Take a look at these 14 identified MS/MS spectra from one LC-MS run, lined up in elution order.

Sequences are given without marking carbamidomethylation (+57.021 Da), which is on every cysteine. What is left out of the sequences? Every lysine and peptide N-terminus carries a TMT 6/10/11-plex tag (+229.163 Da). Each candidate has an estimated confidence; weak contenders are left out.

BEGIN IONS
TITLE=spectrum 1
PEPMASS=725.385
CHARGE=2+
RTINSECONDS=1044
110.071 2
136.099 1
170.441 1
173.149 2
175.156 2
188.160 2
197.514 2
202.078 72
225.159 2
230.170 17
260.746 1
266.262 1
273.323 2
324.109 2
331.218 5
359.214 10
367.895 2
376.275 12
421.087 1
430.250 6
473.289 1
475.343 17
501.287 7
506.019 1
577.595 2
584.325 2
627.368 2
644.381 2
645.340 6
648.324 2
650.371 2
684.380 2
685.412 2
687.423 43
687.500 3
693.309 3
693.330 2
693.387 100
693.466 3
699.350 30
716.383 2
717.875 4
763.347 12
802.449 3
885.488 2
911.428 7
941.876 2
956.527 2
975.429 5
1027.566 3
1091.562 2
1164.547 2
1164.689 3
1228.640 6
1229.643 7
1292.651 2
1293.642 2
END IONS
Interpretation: EAAM(+15.99)DPDVK - very high
Calculated monoisotopic mass: 1448.7587 Da | Cleavages seen: 7 of 8 | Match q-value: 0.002
Ions assigned: 693.387 prec-CH4SO 2+, 687.423 y4, 699.350 b5-CH4SO, 475.343 y2, 230.170 tag ion, 376.275 y1, 763.347 b5, 359.214 b1, 501.287 b3, 911.428 b7-CH4SO, 430.250 b2, 975.429 b7, 331.218 a1, 1027.566 y8-CH4SO, 802.449 y5, 1091.562 y8, 584.325 b4-CH4SO, 885.488 y6-CH4SO, 648.324 b4, 716.383 prec-H2O 2+, 956.527 y7-CH4SO, 473.289 a3

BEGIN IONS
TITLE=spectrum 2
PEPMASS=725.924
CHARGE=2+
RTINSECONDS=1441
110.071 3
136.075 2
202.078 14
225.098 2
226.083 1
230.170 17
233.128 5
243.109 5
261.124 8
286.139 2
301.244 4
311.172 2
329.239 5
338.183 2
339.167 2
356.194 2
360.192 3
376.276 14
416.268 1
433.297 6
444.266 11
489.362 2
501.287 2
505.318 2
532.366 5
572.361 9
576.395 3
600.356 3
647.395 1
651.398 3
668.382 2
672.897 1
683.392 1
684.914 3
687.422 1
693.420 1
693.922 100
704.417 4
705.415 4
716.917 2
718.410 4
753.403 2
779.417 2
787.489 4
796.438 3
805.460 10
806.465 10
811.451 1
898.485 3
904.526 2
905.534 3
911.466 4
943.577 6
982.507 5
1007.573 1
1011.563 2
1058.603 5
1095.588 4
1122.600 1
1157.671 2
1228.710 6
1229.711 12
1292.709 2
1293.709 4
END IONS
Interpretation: VDGVM(+15.99)QSIK - high
Calculated monoisotopic mass: 1449.8267 Da | Cleavages seen: 7 of 8 | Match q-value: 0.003
Ions assigned: 693.922 prec-CH4SO 2+, 230.170 tag ion, 376.276 y1, 444.266 b2, 572.361 a4, 943.577 y7-CH4SO, 1058.603 y8-CH4SO, 329.239 b1, 301.244 a1, 787.489 y5-CH4SO, 600.356 b4, 576.395 y3, 898.485 b7-CH4SO, 716.917 prec-H2O 2+, 489.362 y2, 501.287 b3, 1011.563 b8-CH4SO, 687.422 y4-NH3, 1007.573 y7, 811.451 b6-CH4SO, 683.392 b5-CH4SO, 1122.600 y8, 416.268 a2

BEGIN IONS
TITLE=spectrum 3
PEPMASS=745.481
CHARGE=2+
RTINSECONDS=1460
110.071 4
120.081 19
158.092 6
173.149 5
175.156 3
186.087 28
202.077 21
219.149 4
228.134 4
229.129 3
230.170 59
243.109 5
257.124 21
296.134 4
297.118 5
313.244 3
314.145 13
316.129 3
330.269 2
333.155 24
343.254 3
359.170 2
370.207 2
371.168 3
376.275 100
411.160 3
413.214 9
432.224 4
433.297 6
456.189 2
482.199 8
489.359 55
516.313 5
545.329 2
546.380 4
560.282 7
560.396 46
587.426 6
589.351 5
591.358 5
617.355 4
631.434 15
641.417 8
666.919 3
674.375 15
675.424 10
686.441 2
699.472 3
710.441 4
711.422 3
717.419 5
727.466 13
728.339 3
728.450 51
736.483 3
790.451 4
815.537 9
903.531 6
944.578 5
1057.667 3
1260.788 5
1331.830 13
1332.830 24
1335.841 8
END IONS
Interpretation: KIDEIGK - very high
Calculated monoisotopic mass: 1488.9484 Da | Cleavages seen: 6 of 6 | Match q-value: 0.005
Ions assigned: 376.275 y1, 230.170 tag ion, 675.424 y4, 815.537 b3, 587.426 b1, 433.297 y2, 903.531 y6, 944.578 b4, 546.380 y3, 790.451 y5, 1057.667 b5, 736.483 prec-H2O 2+

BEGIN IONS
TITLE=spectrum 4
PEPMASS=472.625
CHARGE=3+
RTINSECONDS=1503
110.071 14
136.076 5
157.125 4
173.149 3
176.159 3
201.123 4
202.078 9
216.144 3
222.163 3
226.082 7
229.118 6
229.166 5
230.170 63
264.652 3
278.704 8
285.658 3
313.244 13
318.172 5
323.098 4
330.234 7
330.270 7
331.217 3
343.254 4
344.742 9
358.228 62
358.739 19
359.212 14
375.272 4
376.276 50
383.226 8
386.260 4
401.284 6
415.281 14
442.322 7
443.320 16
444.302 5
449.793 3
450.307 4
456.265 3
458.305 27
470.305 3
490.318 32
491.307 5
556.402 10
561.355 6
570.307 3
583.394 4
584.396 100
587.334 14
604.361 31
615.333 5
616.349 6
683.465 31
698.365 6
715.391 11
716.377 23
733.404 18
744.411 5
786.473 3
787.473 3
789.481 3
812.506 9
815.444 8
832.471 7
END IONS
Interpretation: QLIVENNK - very high
Calculated monoisotopic mass: 1414.8550 Da | Cleavages seen: 6 of 7 | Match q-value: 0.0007
Ions assigned: 584.396 b3, 230.170 tag ion, 358.228 b1, 376.276 y1, 490.318 y2, 604.361 y3, 683.465 b4, 716.377 y4-NH3, 733.404 y4, 443.320 a2, 587.334 y3-NH3, 715.391 y4-H2O, 556.402 a3, 812.506 b5, 815.444 y5-NH3, 832.471 y5, 330.234 a1, 229.118 internal-VE, 201.123 internal-VE-CO

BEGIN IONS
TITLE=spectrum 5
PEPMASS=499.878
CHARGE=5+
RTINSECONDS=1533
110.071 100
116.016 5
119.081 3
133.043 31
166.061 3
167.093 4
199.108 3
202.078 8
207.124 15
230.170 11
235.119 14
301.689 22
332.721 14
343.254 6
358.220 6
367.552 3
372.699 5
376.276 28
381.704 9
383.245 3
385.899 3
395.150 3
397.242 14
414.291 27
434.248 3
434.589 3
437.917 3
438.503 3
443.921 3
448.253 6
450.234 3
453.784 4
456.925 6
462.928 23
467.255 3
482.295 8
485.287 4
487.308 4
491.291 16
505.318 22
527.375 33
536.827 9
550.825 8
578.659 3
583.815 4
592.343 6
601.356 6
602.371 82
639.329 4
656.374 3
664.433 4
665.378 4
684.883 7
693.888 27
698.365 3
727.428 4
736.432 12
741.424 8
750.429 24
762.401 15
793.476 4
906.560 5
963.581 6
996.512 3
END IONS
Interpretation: IAIHELGHTQGLPHCPEK - very high
Calculated monoisotopic mass: 2494.3520 Da | Cleavages seen: 16 of 17 | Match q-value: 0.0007
Ions assigned: 110.071 H immonium, 602.371 y3, 527.375 b3, 133.043 C(cam) immonium, 376.276 y1, 693.888 b11 2+, 414.291 b2, 750.429 b12 2+, 462.928 b11 3+, 505.318 y2, 301.689 y3 2+, 762.401 y4, 207.124 internal-PH-CO, 332.721 b4 2+, 235.119 internal-PH, 397.242 b5 2+, 230.170 tag ion, 381.704 y4 2+, 482.295 b7 2+, 550.825 b8 2+, 741.424 b12-H2O 2+, 684.883 b11-H2O 2+, 963.581 b7, 343.254 b1, 592.343 b9-H2O 2+, 372.699 y4-H2O 2+, 906.560 b6, 487.308 y2-H2O, 639.329 y9-NH3 2+, 793.476 b5, 583.815 y8 2+, 664.433 b4, 665.378 b10 2+, 453.784 b6 2+, 395.150 internal-PHC, 996.512 y6, 656.374 b10-H2O 2+, 443.921 b10 3+, 578.659 b14 3+, 698.365 y10 2+, 450.234 y5 2+, 367.552 b8 3+

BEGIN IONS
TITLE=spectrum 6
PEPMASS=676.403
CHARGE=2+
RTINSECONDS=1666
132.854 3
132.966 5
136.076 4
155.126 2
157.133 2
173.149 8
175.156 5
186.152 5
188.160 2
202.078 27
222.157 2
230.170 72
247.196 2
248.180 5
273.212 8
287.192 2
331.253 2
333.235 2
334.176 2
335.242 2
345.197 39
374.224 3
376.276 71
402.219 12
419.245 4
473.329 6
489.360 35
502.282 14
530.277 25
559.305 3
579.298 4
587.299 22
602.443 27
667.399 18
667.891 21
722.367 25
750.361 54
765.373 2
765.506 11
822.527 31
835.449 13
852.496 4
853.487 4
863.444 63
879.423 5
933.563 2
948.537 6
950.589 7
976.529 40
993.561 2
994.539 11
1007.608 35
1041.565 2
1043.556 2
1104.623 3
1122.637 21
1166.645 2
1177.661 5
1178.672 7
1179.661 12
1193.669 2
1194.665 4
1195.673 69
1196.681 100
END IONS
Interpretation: DGQGYLIK - very high
Calculated monoisotopic mass: 1350.7913 Da | Cleavages seen: 7 of 7 | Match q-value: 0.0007
Ions assigned: 230.170 tag ion, 376.276 y1, 863.444 b6, 750.361 b5, 976.529 b7, 345.197 b1, 1007.608 y7, 489.360 y2, 822.527 y5, 602.443 y3, 722.367 a5, 530.277 b3, 587.299 b4, 667.891 prec-NH3 2+, 667.399 prec-H2O 2+, 502.282 a3, 835.449 a6, 402.219 b2, 765.506 y4, 950.589 y6, 948.537 a7, 136.076 Y immonium, 559.305 a4, 374.224 a2, 933.563 y6-NH3, 334.176 internal-GYL

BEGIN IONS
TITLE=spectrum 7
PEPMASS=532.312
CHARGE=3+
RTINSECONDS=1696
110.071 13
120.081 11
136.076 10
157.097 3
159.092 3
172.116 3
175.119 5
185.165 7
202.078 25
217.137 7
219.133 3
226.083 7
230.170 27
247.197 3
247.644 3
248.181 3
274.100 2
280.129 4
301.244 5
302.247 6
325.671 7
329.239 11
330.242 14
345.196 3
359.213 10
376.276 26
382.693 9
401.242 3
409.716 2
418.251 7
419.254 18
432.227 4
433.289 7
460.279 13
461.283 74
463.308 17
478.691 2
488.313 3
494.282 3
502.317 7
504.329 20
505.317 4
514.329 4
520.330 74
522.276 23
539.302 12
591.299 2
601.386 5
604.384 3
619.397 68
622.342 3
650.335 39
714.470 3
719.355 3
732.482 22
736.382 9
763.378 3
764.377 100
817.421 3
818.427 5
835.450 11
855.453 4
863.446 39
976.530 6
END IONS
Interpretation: EYQNVIVGSK - very high
Calculated monoisotopic mass: 1593.9132 Da | Cleavages seen: 9 of 9 | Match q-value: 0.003
Ions assigned: 764.377 b4, 520.330 y3, 619.397 y4, 650.335 b3, 863.446 b5, 230.170 tag ion, 376.276 y1, 522.276 b2, 732.482 y5, 463.308 y2, 835.450 a5, 359.213 b1, 136.076 Y immonium, 736.382 a4, 502.317 y3-H2O, 976.530 b6, 601.386 y4-H2O, 494.282 a2, 157.097 internal-VG, 622.342 a3, 714.470 y5-H2O

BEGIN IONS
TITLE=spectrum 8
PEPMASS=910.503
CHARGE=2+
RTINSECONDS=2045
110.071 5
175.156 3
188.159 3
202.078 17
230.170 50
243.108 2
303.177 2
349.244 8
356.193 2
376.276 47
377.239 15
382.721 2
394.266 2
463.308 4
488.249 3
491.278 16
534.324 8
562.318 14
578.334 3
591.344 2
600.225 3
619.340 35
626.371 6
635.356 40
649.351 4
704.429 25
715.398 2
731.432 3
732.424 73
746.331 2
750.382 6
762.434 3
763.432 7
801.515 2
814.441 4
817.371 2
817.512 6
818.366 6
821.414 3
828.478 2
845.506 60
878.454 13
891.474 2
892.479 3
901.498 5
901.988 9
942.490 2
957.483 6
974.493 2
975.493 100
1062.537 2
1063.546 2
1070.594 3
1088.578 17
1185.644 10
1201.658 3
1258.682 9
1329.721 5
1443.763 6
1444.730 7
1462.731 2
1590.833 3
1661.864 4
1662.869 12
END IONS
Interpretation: FNAGIIPGADGSDK - very high
Calculated monoisotopic mass: 1818.9882 Da | Cleavages seen: 11 of 13 | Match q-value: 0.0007
Ions assigned: 975.493 y8, 732.424 b5, 845.506 b6, 230.170 tag ion, 376.276 y1, 635.356 y4, 619.340 b4, 704.429 a5, 1088.578 y9, 491.278 b2, 377.239 b1, 562.318 b3, 1185.644 b10, 1258.682 y11, 901.988 prec-NH3 2+, 534.324 a3, 349.244 a1, 1444.730 b13, 750.382 y5, 957.483 y8-H2O, 817.512 a6, 1443.763 y13, 901.498 prec-H2O 2+, 821.414 y6, 488.249 y8 2+, 578.334 y3, 1201.658 y10, 828.478 b6-NH3, 243.108 internal-NAG, 356.193 internal-NAGI, 715.398 b5-NH3, 591.344 a4

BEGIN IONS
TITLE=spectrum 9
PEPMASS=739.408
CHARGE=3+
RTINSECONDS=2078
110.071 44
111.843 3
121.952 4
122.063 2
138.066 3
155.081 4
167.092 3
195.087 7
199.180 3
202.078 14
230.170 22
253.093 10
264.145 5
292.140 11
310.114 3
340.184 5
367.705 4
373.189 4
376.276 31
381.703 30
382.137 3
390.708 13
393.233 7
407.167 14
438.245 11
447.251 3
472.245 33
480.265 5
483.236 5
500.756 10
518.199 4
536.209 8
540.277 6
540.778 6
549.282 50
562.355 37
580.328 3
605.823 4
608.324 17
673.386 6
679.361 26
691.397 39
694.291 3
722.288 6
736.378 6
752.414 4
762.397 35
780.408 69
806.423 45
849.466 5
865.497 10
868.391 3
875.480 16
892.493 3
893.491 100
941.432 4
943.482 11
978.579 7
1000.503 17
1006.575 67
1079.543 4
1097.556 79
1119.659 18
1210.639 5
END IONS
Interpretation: YSQATLIIPGHDEWK - very high
Calculated monoisotopic mass: 2215.2043 Da | Cleavages seen: 14 of 14 | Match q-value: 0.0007
Ions assigned: 893.491 b6, 1097.556 y7, 780.408 b5, 1006.575 b7, 549.282 y7 2+, 806.423 y4, 110.071 H immonium, 691.397 y3, 562.355 y2, 762.397 b5-H2O, 472.245 y5 2+, 376.276 y1, 679.361 b4, 230.170 tag ion, 1119.659 b8, 1000.503 y6, 608.324 b3, 875.480 b6-H2O, 407.167 internal-PGHD, 292.140 internal-PGH, 943.482 y5, 253.093 internal-HD, 500.756 y6 2+, 865.497 a6, 536.209 internal-PGHDE, 393.233 b1, 978.579 a7, 195.087 internal-GH, 673.386 y3-H2O, 540.778 y7-H2O 2+ M+1, 540.277 y7-H2O 2+, 722.288 internal-PGHDEW, 1210.639 y8, 480.265 b2, 1079.543 y7-H2O, 605.823 y8 2+, 752.414 a5, 155.081 internal-PG, 310.114 internal-GHD, 382.137 internal-HDE, 580.328 a3, 167.092 internal-GH-CO

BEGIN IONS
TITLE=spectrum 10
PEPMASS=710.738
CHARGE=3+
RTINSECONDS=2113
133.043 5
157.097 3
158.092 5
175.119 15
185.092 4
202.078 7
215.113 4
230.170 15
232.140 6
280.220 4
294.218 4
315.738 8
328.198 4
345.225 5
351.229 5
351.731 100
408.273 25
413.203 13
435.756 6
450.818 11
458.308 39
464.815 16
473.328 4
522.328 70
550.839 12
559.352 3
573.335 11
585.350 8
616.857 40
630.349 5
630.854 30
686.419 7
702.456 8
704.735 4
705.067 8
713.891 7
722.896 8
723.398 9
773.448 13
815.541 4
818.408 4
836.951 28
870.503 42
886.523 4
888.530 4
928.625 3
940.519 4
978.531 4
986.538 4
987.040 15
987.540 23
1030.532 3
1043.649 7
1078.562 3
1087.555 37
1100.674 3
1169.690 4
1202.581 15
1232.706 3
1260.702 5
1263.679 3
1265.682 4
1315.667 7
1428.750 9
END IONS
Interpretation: KDIIDGCPSIDIIGR - very high
Calculated monoisotopic mass: 2129.1920 Da | Cleavages seen: 14 of 14 | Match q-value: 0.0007
Ions assigned: 351.731 b2 2+, 522.328 b5 2+, 870.503 y8, 458.308 y4, 1087.555 y10, 630.854 b7 2+, 836.951 b11 2+, 408.273 b3 2+, 464.815 b4 2+, 175.119 y1, 1202.581 y11, 230.170 tag ion, 413.203 internal-PSID, 773.448 y7, 550.839 b6 2+, 573.335 y5, 1428.750 y13, 723.398 b9 2+ M+1, 722.896 b9 2+, 705.067 prec-NH3 3+, 702.456 b2, 686.419 y6, 1043.649 b5, 713.891 b9-H2O 2+, 1315.667 y12, 232.140 y2, 435.756 y8 2+, 133.043 C(cam) immonium, 345.225 y3, 1260.702 b7, 158.092 y1-NH3, 185.092 internal-PS, 215.113 y2-NH3, 815.541 b3, 328.198 y3-NH3, 294.218 b1 2+, 704.735 prec-H2O 3+, 1232.706 a7, 928.625 b4, 157.097 internal-PS-CO, 1030.532 y9, 1100.674 b6

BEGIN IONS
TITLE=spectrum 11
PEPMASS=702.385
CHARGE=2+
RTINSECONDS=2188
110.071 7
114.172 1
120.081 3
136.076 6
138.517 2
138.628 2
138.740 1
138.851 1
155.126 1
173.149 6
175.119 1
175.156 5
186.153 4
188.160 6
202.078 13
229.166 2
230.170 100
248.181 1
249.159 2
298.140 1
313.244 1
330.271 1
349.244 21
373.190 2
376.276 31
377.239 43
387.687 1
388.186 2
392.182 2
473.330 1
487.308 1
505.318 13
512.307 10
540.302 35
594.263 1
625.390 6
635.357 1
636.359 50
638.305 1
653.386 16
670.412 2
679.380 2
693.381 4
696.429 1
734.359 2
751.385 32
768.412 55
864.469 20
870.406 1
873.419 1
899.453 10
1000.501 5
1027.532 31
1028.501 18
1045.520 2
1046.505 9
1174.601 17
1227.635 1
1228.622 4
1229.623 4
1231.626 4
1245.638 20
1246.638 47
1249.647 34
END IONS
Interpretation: FYIDMEK - very high
Calculated monoisotopic mass: 1402.7572 Da | Cleavages seen: 6 of 6 | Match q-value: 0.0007
Ions assigned: 230.170 tag ion, 768.412 b4, 636.359 y3, 377.239 b1, 540.302 b2, 751.385 y4, 376.276 y1, 1027.532 y6, 349.244 a1, 864.469 y5, 1028.501 b6, 653.386 b3, 505.318 y2, 512.307 a2, 899.453 b5, 136.076 Y immonium, 625.390 a3, 1000.501 a6, 693.381 prec-H2O 2+, 120.081 F immonium, 392.182 internal-YID, 734.359 y4-NH3, 487.308 y2-H2O

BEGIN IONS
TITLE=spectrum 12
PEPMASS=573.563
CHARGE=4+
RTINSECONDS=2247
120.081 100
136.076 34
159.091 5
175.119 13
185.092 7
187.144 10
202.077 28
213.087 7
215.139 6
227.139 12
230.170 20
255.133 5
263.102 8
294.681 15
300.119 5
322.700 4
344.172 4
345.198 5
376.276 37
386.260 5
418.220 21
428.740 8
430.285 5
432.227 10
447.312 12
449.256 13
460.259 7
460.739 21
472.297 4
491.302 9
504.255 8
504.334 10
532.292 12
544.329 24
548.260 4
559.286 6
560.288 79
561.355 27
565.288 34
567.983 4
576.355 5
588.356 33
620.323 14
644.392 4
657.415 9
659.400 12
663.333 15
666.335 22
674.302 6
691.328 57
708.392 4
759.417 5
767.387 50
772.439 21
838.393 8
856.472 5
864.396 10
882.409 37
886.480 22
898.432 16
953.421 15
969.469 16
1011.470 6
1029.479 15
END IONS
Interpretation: SLNLDNLTIASPDM(+15.99)GGAK - very high
Calculated monoisotopic mass: 2290.2244 Da | Cleavages seen: 12 of 17 | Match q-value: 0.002
Ions assigned: 376.276 y1, 561.355 y4, 544.329 b3, 886.480 b6, 772.439 b5, 460.739 y7 2+, 230.170 tag ion, 447.312 y2, 504.334 y3, 657.415 b4, 504.255 y8 2+, 428.740 y7-CH4SO 2+, 759.417 y6-CH4SO, 856.472 y7-CH4SO, 430.285 b2, 644.392 y5-CH4SO, 708.392 y5

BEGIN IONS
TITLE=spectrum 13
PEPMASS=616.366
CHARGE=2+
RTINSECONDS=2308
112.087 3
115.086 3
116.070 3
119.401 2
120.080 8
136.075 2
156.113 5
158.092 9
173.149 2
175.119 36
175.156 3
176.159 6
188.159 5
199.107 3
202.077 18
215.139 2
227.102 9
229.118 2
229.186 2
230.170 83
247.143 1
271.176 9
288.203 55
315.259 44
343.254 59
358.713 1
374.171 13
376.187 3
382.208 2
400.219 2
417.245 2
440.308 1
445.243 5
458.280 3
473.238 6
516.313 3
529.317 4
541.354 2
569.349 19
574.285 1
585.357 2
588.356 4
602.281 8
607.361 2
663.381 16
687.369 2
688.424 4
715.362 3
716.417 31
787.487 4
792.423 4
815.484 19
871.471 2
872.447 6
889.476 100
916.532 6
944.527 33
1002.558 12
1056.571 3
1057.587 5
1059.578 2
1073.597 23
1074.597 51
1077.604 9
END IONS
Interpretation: LPEFVELR - very high
Calculated monoisotopic mass: 1230.7175 Da | Cleavages seen: 7 of 7 | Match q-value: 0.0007
Ions assigned: 889.476 y7, 230.170 tag ion, 343.254 b1, 288.203 y2, 315.259 a1, 175.119 y1, 944.527 b6, 716.417 b4, 815.484 b5, 569.349 b3, 663.381 y5, 374.171 internal-PEF, 158.092 y1-NH3, 227.102 internal-PE, 271.176 y2-NH3, 120.080 F immonium, 602.281 internal-PEFVE, 473.238 internal-PEFV, 916.532 a6, 872.447 y7-NH3, 445.243 y7 2+, 688.424 a4, 792.423 y6, 787.487 a5, 199.107 internal-PE-CO, 112.087 R-NH3 immonium, 715.362 internal-PEFVEL, 516.313 y4, 376.187 internal-EFV, 417.245 y3, 541.354 a3, 400.219 y3-NH3, 229.118 internal-VE, 871.471 y7-H2O, 607.361 prec-H2O 2+, 440.308 b2, 247.143 internal-FV

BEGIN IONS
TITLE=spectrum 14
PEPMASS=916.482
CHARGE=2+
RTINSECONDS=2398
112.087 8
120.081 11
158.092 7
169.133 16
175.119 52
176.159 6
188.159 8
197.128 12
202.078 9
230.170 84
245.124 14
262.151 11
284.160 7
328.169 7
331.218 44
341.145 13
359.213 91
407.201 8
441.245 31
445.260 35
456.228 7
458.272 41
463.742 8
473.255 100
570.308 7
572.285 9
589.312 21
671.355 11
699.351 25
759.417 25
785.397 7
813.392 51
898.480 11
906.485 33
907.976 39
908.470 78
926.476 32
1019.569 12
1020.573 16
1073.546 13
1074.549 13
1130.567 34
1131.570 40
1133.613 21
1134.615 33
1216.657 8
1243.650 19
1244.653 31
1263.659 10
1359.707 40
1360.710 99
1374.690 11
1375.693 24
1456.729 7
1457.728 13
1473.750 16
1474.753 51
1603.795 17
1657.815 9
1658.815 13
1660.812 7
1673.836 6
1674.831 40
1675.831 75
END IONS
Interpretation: ENPENIFGIMPVSR - very high
Calculated monoisotopic mass: 1830.9501 Da | Cleavages seen: 12 of 13 | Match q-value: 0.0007
Ions assigned: 473.255 b2, 359.213 b1, 230.170 tag ion, 908.470 b6-H2O, 175.119 y1, 813.392 b5, 331.218 a1, 458.272 y4, 1131.570 b8 M+1, 1359.707 y12, 907.976 prec-NH3 2+, 445.260 a2, 1130.567 b8, 906.485 y8, 926.476 b6, 441.245 y4-NH3, 1244.653 y11-H2O, 759.417 y7, 699.351 b4, 1133.613 y10, 589.312 y5, 1243.650 b9, 1473.750 y13, 169.133 internal-PV-CO, 245.124 y2-NH3, 1074.549 b7 M+1, 341.145 internal-NPE, 1073.546 b7, 1019.569 y9, 197.128 internal-PV, 120.081 F immonium, 671.355 y12-H2O 2+, 898.480 a6, 1374.690 b10, 262.151 y2, 572.285 y5-NH3, 112.087 R-NH3 immonium, 158.092 y1-NH3, 456.228 b2-NH3, 570.308 b3, 328.169 internal-MPV, 1456.729 y13-NH3, 284.160 internal-PVS, 785.397 a5

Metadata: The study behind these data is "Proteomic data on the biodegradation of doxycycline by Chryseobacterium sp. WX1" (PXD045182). Taxon: Chryseobacterium sp. P567. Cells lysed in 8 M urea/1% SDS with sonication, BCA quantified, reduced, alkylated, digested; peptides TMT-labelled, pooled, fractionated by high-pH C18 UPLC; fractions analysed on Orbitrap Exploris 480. The sample: strain: WX1; material: cells; time: 24 h; medium: doxycycline degradation medium. Protease for the digest: trypsin. Measured on Orbitrap Exploris 480 (HCD).